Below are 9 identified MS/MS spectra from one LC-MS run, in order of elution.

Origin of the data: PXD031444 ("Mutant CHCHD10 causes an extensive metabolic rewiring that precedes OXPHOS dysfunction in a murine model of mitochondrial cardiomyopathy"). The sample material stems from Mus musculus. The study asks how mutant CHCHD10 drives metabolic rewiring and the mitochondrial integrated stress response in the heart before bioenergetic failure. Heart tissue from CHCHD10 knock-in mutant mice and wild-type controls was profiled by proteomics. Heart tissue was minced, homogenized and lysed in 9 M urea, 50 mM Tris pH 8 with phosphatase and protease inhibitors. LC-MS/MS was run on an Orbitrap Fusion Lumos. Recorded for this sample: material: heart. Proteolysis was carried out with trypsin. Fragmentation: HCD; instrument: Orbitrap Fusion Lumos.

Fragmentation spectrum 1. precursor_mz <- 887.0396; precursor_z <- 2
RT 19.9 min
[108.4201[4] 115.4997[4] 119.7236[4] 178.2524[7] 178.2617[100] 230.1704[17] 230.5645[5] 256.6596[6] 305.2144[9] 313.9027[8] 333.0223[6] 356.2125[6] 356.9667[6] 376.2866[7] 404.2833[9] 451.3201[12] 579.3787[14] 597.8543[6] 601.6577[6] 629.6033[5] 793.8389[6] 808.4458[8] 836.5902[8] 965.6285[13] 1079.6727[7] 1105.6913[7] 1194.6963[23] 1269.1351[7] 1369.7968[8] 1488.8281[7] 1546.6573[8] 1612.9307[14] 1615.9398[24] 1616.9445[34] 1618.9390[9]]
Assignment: (tmtpro)-VK(tmtpro)ENDQK(tmtpro) - secure
Calculated mass: 1772.0614 Da; Explained intensity: 30%; Bond coverage: 6 of 6; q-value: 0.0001
Ion assignments: 1194.6963 (b5), 579.3787 (y2), 965.6285 (b3), 451.3201 (y1), 305.2144 (tag ion), 404.2833 (b1), 808.4458 (y4), 836.5902 (b2), 1369.7968 (y6), 1079.6727 (b4), 376.2866 (a1), 597.8543 (b5++)

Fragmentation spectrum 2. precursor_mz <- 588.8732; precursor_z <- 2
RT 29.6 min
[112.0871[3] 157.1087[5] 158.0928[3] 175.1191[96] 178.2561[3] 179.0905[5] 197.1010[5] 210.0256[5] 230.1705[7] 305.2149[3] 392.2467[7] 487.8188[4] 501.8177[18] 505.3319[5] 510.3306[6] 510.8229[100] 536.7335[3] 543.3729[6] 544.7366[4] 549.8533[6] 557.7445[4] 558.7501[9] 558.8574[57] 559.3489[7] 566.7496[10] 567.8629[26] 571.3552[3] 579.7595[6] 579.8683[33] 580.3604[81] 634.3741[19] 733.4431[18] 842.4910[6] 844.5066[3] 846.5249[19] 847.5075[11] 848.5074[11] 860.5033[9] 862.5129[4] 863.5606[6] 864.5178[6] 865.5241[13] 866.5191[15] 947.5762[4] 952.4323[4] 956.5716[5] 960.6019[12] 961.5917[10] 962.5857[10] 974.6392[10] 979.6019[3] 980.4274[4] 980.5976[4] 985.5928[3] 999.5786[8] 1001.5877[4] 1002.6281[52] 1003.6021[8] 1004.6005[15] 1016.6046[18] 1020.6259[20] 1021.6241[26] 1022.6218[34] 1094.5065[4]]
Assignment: (tmtpro)-SIEVLRR - probable
Calculated mass: 1175.7311 Da; Explained intensity: 41%; Bond coverage: 6 of 6; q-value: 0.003
Ion assignments: 175.1191 (y1), 580.3604 (precursor-NH3++), 1002.6281 (b6), 579.8683 (precursor-H2O++), 634.3741 (b3), 846.5249 (b5), 733.4431 (b4), 501.8177 (b6++), 974.6392 (a6), 392.2467 (b1), 543.3729 (y4), 157.1087 (y1-H2O), 505.3319 (b2), 112.0871 (imm R-NH3), 158.0928 (y1-NH3), 305.2149 (tag ion), 985.5928 (b6-NH3)

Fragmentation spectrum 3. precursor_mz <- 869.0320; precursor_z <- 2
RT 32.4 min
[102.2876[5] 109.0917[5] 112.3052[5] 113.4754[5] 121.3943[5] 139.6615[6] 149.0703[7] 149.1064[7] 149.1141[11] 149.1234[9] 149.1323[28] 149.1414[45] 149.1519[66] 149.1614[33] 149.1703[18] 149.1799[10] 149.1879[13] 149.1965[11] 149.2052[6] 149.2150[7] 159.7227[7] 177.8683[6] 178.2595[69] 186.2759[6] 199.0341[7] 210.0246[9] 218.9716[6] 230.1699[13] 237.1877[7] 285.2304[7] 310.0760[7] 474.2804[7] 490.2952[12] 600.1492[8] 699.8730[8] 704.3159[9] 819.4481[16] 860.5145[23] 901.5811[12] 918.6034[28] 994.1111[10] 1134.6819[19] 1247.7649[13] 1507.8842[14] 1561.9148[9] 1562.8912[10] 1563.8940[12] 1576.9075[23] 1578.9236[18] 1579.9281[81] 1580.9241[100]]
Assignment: (tmtpro)-GQISEPLK(tmtpro)TR - probable
Calculated mass: 1736.0442 Da; Explained intensity: 14%; Bond coverage: 3 of 9; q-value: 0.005
Ion assignments: 918.6034 (y5), 860.5145 (precursor-NH3++), 1134.6819 (y7), 819.4481 (b5), 1247.7649 (y8), 901.5811 (y5-NH3), 490.2952 (b2)

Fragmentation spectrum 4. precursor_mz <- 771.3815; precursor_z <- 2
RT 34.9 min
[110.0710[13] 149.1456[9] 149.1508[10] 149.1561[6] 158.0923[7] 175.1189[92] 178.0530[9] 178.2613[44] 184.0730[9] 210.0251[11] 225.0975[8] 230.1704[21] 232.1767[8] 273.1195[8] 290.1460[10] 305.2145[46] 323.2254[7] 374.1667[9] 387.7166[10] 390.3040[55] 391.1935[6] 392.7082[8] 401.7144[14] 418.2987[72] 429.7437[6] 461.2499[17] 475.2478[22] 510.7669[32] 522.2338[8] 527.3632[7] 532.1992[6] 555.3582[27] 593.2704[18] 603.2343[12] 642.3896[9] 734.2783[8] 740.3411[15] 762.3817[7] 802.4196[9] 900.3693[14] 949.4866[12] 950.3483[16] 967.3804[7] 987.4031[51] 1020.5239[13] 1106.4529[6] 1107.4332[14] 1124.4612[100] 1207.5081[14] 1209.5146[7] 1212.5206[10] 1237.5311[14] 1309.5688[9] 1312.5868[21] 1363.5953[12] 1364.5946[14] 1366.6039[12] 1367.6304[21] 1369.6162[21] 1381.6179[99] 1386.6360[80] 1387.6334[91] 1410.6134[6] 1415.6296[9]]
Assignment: (tmtpro)-IHSC(cam)FAMTDR - secure
Calculated mass: 1540.7451 Da; Explained intensity: 53%; Bond coverage: 9 of 9; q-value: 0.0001
Ion assignments: 1124.4612 (y9), 175.1189 (y1), 418.2987 (b1), 390.3040 (a1), 987.4031 (y8), 305.2145 (tag ion), 510.7669 (b6++), 555.3582 (b2), 475.2478 (b5++), 1367.6304 (b9), 593.2704 (y5), 740.3411 (y6), 900.3693 (y7), 1107.4332 (y9-NH3), 1020.5239 (b6), 110.0710 (imm H), 949.4866 (b5), 290.1460 (y2), 374.1667 (y3-NH3), 642.3896 (b3), 802.4196 (b4), 273.1195 (y2-NH3), 225.0975 (int. HS), 522.2338 (y4), 527.3632 (a2), 158.0923 (y1-NH3), 762.3817 (precursor-H2O++), 1106.4529 (y9-H2O), 532.1992 (int. HSC(cam)F), 391.1935 (y3)

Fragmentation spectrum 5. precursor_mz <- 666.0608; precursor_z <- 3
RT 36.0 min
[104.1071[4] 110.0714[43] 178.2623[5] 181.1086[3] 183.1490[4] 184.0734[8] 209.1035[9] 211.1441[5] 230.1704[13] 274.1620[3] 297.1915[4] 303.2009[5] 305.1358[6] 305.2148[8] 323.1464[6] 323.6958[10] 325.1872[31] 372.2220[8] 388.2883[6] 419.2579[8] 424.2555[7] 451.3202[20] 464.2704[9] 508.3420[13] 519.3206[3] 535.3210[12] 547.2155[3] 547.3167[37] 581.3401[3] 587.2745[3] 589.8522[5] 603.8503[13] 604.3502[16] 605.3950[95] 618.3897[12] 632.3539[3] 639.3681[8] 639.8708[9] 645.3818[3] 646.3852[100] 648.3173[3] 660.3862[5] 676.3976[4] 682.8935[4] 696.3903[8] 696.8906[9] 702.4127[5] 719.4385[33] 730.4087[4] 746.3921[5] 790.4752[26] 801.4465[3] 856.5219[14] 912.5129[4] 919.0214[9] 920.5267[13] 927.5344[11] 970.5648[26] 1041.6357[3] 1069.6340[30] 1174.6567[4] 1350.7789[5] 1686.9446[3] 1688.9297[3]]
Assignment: (tmtpro)-NQVPINVHANPGK(tmtpro) - secure
Calculated mass: 1995.1511 Da; Explained intensity: 80%; Bond coverage: 11 of 12; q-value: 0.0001
Ion assignments: 646.3852 (b3), 605.3950 (y3), 110.0714 (imm H), 547.3167 (b2), 719.4385 (y4), 325.1872 (int. QVP), 1069.6340 (b7), 970.5648 (b6), 790.4752 (y5), 451.3202 (y1), 604.3502 (b8++ M+1), 856.5219 (b5), 603.8503 (b8++), 508.3420 (y2), 618.3897 (a3), 927.5344 (y6), 639.8708 (b9++ M+1), 209.1035 (int. HA), 464.2704 (y6++), 696.8906 (b10++ M+1), 419.2579 (b1), 696.3903 (b10++), 305.2148 (tag ion), 639.3681 (b9++), 424.2555 (int. VPIN), 323.1464 (int. HAN), 211.1441 (int. PI), 702.4127 (y4-NH3), 303.2009 (y3++), 660.3862 (precursor-NH3+++), 1350.7789 (y10), 183.1490 (int. PI-CO), 181.1086 (int. HA-CO), 1041.6357 (a7), 519.3206 (a2), 632.3539 (int. PINVHA)

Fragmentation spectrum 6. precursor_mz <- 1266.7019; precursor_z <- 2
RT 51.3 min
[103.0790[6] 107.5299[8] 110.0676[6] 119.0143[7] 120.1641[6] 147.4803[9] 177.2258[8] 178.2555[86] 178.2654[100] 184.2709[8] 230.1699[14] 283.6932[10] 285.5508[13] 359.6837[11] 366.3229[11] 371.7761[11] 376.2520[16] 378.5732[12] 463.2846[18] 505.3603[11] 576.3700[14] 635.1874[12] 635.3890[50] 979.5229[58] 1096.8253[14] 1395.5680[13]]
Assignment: (tmtpro)-ASIGATSNK(tmtpro)DTQDILYAR - probable
Calculated mass: 2531.3841 Da; Explained intensity: 29%; Bond coverage: 5 of 17; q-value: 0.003
Ion assignments: 979.5229 (y8), 635.3890 (y5), 463.2846 (b2), 376.2520 (b1), 576.3700 (b3)

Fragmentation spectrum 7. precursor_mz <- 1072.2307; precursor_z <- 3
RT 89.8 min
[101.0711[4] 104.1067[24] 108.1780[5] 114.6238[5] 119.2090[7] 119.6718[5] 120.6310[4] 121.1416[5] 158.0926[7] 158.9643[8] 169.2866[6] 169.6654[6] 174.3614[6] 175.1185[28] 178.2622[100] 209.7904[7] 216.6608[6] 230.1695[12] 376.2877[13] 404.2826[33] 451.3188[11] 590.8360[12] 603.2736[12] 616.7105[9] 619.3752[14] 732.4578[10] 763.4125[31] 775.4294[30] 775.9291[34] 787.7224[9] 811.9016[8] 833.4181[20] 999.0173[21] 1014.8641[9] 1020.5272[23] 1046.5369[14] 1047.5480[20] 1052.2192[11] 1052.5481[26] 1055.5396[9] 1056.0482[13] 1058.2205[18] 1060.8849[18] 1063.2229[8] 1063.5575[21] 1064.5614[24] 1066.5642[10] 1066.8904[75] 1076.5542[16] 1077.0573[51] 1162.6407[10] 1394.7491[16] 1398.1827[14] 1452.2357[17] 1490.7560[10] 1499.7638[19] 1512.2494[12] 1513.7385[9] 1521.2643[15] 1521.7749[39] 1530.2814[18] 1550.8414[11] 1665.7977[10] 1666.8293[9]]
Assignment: (tmtpro)-VTNLSEDTRETDLQELFRPFGSISR - probable
Calculated mass: 3213.6591 Da; Explained intensity: 31%; Bond coverage: 8 of 24; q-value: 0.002
Ion assignments: 775.9291 (y13++ M+1), 404.2826 (b1), 763.4125 (y7), 775.4294 (y13++), 175.1185 (y1), 1064.5614 (b7 M+1), 1063.5575 (b7), 833.4181 (b12++), 1076.5542 (y18++), 1046.5369 (b7-NH3), 619.3752 (b3), 376.2877 (a1), 1512.2494 (b24-NH3++), 732.4578 (b4), 1066.5642 (y9), 1665.7977 (b12), 1162.6407 (y10-NH3), 158.0926 (y1-NH3), 101.0711 (imm Q)

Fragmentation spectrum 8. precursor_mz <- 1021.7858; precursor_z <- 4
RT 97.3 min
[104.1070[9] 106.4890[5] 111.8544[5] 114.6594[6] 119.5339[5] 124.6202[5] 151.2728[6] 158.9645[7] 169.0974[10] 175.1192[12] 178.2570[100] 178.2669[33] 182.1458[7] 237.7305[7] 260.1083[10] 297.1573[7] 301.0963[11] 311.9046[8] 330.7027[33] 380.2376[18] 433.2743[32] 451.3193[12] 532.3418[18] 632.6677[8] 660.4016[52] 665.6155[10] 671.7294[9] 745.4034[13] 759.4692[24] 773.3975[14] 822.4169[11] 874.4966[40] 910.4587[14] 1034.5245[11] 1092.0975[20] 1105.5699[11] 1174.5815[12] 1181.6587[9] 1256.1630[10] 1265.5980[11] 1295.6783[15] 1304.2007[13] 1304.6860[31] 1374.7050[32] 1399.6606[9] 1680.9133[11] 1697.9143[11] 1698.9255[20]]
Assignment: (tmtpro)-QVQVDC(cam)AC(cam)VLPAQEPHLHPLLPDLLNSAVFQDR - probable
Calculated mass: 4083.0995 Da; Explained intensity: 42%; Bond coverage: 13 of 32; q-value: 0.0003
Ion assignments: 660.4016 (b3), 874.4966 (b5), 433.2743 (b1), 1374.7050 (y12), 759.4692 (b4), 1698.9255 (y15 M+1), 532.3418 (b2), 1295.6783 (y23-NH3++), 1304.2007 (y23++), 175.1192 (y1), 1034.5245 (b6), 1697.9143 (y15), 822.4169 (y7), 1265.5980 (b8), 1680.9133 (y15-NH3), 1105.5699 (b7), 297.1573 (int. PAQ)

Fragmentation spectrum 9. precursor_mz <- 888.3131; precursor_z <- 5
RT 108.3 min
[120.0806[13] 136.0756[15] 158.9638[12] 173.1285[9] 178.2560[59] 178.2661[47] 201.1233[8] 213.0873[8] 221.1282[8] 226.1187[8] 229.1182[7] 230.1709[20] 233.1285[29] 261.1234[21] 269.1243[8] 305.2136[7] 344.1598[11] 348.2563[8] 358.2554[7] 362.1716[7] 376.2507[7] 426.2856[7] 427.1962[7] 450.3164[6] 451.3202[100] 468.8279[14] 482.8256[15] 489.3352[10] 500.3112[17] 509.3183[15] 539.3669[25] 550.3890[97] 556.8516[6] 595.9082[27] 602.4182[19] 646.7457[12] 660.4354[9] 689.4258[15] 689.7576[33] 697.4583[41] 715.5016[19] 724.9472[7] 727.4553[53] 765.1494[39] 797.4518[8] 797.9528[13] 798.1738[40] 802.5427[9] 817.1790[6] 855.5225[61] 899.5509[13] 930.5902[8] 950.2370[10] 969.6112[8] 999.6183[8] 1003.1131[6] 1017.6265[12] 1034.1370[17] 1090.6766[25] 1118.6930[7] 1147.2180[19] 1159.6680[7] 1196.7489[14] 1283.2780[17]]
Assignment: (tmtpro)-K(tmtpro)NIILEEGK(tmtpro)EILVGDVGQTVDDPYTTFVK(tmtpro) - secure
Calculated mass: 4436.5201 Da; Explained intensity: 67%; Bond coverage: 19 of 28; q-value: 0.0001
Ion assignments: 451.3202 (y1), 550.3890 (y2), 855.5225 (b15+++), 727.4553 (b11+++), 697.4583 (y3), 798.1738 (b13+++), 765.1494 (b12+++), 689.7576 (b10+++), 233.1285 (int. PY-CO), 595.9082 (b5++), 539.3669 (b4++), 1090.6766 (b11++), 261.1234 (int. PY), 1147.2180 (b12++), 1034.1370 (b10++), 482.8256 (b3++), 136.0756 (imm Y), 1196.7489 (b13++), 120.0806 (imm F), 899.5509 (y5), 646.7457 (b9+++), 344.1598 (int. PYT-H2O), 950.2370 (b18+++), 660.4354 (b6++), 173.1285 (int. TV-CO), 201.1233 (int. TV), 213.0873 (int. DP), 969.6112 (b9++), 1159.6680 (y7), 426.2856 (b2++), 362.1716 (int. PYT), 305.2136 (tag ion), 724.9472 (b7++), 817.1790 (b14+++)